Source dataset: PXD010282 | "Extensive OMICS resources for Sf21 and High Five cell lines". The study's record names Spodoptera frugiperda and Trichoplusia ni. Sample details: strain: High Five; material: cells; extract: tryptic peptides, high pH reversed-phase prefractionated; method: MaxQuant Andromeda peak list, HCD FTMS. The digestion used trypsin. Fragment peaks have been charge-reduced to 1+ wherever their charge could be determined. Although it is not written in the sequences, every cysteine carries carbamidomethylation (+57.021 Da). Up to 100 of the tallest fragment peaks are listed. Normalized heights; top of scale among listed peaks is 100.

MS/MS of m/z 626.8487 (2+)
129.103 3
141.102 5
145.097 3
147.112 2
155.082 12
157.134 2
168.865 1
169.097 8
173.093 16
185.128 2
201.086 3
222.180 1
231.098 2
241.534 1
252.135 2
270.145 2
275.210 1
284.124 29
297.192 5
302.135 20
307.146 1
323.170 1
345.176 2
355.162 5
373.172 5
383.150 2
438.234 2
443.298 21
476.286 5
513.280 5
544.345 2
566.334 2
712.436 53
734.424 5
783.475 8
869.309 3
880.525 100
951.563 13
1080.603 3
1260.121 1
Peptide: ATEAPAPATPAKK (prob. 0.99)
PTMs: none | Formula: C55H93N15O18 | Share of listed intensity explained: 93% | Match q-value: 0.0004 | Cleavage: one end was not made by the enzyme | Stretches of unproven order: A1-T2, P7-A8, P10-A11
Peaks accounted for:
* 147.11 = y1
* 275.21 = y2
* 443.30 = y4
* 544.35 = y5
* 712.44 = y7
* 783.48 = y8
* 880.53 = y9
* 951.56 = y10
* 476.29 = y10²⁺
* 1080.60 = y11
* 173.09 = b2
* 302.14 = b3
* 373.17 = b4
* 129.10 = y1-H2O
* 155.08 = b2-H2O
* 284.12 = b3-H2O
* 355.16 = b4-H2O
* 145.10 = a2
* 345.18 = a4
* 141.10 = internal AP-CO
* 169.10 = internal AP
* 201.09 = internal EA
* 231.10 = internal TE
* 252.14 = internal PAT-H2O
* 270.15 = internal PAT
* 297.19 = internal PAK
* 438.23 = internal PAPAT
* 566.33 = internal PATPAK